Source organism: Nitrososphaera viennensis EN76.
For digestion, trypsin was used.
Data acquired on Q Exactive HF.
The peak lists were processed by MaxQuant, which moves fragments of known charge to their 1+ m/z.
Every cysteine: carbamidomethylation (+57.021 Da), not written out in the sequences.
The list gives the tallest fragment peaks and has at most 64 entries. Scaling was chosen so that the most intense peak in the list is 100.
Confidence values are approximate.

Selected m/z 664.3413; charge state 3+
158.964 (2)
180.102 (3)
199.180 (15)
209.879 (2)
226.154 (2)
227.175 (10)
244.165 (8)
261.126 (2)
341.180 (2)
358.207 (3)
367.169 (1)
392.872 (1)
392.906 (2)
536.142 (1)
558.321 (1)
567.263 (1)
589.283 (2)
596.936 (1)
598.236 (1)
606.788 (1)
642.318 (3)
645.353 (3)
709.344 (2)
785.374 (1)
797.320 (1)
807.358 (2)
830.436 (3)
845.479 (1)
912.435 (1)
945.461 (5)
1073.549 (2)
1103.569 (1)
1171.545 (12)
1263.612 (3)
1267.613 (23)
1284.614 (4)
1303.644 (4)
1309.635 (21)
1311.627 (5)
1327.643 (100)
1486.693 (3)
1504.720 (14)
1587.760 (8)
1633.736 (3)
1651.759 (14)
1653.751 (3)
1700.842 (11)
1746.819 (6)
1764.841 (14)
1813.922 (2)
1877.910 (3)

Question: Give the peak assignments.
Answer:
| m/z | ion |
|---|---|
| 244.17 | y2 +PK |
| 358.21 | y3 +N |
| 558.32 | y5 +SI |
| 645.35 | y6 +S |
| 830.44 | y8 +GQ |
| 945.46 | y9 +D |
| 1073.55 | y10 +K |
| 1303.64 | y12 +TE |
| 709.34 | y13²⁺ +N |
| 1504.72 | y14 +S |
| 1651.76 | y15 +M[Oxidation] |
| 1764.84 | y16 +I |
| 1877.91 | y17 +L |
| 227.18 | b2 +IL |
| 226.15 | y2-H2O |
| 341.18 | y3-NH3 |
| 1486.69 | y14-H2O |
| 1587.76 | y15-CH4SO |
| 1633.74 | y15-H2O |
| 1700.84 | y16-CH4SO |
| 1746.82 | y16-H2O |
| 1813.92 | y17-CH4SO |
| 199.18 | a2 |

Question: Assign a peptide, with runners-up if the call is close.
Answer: ILIM[Oxidation]SNTEKDGQSSINPK
Probability: 99%

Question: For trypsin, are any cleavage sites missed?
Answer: The missed-cleavage count is 1, with no cut after K9.

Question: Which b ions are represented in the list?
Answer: b2.